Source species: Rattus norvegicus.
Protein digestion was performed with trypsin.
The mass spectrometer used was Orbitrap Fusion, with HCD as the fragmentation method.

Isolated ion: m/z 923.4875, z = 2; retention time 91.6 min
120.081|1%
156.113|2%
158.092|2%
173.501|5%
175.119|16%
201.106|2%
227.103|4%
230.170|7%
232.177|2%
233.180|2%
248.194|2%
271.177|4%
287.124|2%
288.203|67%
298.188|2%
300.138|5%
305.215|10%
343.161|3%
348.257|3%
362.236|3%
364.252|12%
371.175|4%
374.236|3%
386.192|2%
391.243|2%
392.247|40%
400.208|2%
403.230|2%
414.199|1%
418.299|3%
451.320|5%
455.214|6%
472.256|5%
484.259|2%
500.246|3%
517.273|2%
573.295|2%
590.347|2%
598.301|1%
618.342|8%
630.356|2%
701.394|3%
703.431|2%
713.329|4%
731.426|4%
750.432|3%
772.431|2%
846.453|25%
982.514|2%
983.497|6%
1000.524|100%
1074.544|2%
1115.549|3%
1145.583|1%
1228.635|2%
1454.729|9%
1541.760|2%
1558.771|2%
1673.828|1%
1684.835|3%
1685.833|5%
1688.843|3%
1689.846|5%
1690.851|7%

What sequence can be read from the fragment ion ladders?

Precursor m/z 923.4875, charge 2+, neutral mass 1844.960 Da.

y ions: C-terminus first, starting mass water plus a proton (19.018):
y1 175.119: +156.101 = R
y2 288.203: +113.084 = L/I
y3 403.230: +115.027 = D
y4 517.273: +114.043 = N
y5 630.356: +113.083 = L/I
y6 701.394: +71.038 = A
y7 772.431: +71.037 = A
y9 1000.524: +228.093 = perhaps D + L/I, or E + V, or M + P, or N + N (order unknown)
y10 1115.549: +115.025 = D
y11 1228.635: +113.086 = L/I
y13 1454.729: +226.094 = perhaps E + P (order unknown)
Last y ion to MH+: 391.24 = S with the terminal +304.21

Here is the b series, read from the N-terminus and starting from a proton (1.007):
b1 392.247: +391.240 = S with the terminal +304.21
b3 618.342: +226.095 = perhaps E + P (order unknown)
b4 731.426: +113.084 = L/I
b5 846.453: +115.027 = D
b7 1074.544: +228.091 = perhaps M + P, or N + N (order unknown)
b8 1145.583: +71.039 = A
b ion 1558.771: +413.188 = a stretch that the mass alone does not identify
Remainder from the last b ion to MH+ minus water: 269.19 = perhaps L/I + R (order unknown)

That gives (+304.21)-S[226.095]LD[228.091]AALNDLR; these steps do not settle the rest. Each L may be isoleucine.

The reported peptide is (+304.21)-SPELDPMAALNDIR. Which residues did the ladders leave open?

The gap of 226.095 is PE, calculated 226.095.
The gap of 228.091 is PM, calculated 228.093.
Peptide mass: 1844.963 Da (calculated).

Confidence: high
Assigned peaks: [(175.119, "y1"), (288.203, "y2"), (403.230, "y3"), (517.273, "y4"), (630.356, "y5"), (701.394, "y6"), (772.431, "y7"), (1000.524, "y9"), (1115.549, "y10"), (1228.635, "y11"), (1454.729, "y13"), (392.247, "b1"), (618.342, "b3"), (731.426, "b4"), (846.453, "b5"), (1074.544, "b7"), (1145.583, "b8"), (1558.771, "b12"), (158.092, "y1-NH3"), (271.177, "y2-NH3"), (500.246, "y4-NH3"), (982.514, "y9-H2O"), (983.497, "y9-NH3"), (1541.760, "b12-NH3"), (364.252, "a1"), (590.347, "a3"), (703.431, "a4"), (227.103, "int PE"), (300.138, "int PMA"), (343.161, "int LND"), (371.175, "int PMAA"), (414.199, "int ALND"), (455.214, "int PELD"), (484.259, "int PMAAL"), (598.301, "int PMAALN"), (305.215, "cleaved tag")]